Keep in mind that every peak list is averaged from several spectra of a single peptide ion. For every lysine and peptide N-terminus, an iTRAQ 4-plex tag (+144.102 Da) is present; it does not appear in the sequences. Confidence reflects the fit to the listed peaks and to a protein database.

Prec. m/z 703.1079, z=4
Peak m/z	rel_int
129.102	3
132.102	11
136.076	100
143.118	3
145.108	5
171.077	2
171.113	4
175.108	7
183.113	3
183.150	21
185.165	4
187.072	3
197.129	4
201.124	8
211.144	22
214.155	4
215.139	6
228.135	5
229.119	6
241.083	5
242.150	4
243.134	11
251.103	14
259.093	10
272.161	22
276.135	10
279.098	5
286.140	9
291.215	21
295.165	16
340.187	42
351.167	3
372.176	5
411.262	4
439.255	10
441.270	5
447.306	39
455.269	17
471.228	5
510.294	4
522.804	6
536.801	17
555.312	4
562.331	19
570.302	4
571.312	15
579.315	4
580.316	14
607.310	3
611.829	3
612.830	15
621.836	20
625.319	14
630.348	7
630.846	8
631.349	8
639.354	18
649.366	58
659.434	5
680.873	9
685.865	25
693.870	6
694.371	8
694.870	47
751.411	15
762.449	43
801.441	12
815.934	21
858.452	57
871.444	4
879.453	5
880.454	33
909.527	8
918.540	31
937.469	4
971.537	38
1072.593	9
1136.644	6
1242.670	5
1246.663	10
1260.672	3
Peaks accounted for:
136.08	Y immonium
694.87	b9²⁺
340.19	PLE internal
880.45	b12²⁺
685.87	b9-H2O²⁺
815.93	b11²⁺
621.84	b8-H2O²⁺
455.27	b5²⁺
536.80	b6²⁺
295.17	y2
571.31	b7-H2O²⁺
751.41	b10²⁺
625.32	PLEVAD internal
132.10	y1
439.26	PLEV internal
1072.59	b6
286.14	VAD internal
631.35	b8²⁺ isotope
909.53	b5
630.85	b8²⁺
372.18	IEE internal
659.43	b3
1242.67	b8-H2O
145.11	intact tag
471.23	EMPL internal
871.44	b12-H2O²⁺
510.29	PLEVA internal
937.47	b13-NH3²⁺
1260.67	b8
Best hit: KIESYYSTQIEEMPLEVADYL, 99%
Bond coverage: 10 of 20
Residues whose order the peaks leave open: K1-E3, S4-Y5, S7-T8, M13-D19

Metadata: The sample comes from Plasmodium falciparum. The data were collected using HCD fragmentation.